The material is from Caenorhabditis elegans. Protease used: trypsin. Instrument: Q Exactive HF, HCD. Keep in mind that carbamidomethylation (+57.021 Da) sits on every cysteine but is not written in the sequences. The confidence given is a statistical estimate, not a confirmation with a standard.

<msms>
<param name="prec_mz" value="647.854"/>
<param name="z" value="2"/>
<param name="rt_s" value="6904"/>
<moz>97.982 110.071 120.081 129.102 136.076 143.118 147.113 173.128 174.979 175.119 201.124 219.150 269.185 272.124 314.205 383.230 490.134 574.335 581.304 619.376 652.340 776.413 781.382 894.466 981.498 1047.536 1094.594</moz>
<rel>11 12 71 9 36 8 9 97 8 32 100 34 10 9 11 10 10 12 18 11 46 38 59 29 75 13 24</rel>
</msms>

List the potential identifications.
{"SLLSLEATSFAR": "confident, 99%"}

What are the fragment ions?
mz,ion
120.08,F immonium
173.13,a(2)
175.12,y(1)
201.12,b(2)
314.21,b(3)
383.23,b(4)-H2O
581.30,y(5)
652.34,y(6)
781.38,y(7)
894.47,y(8)
981.50,y(9)

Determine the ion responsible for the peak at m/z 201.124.
The ion observed at m/z 201.124 is b(2). It represents the first 2 residues (SL), charge 1+.

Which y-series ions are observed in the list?
y1, y5, y6, y7, y8 and y9.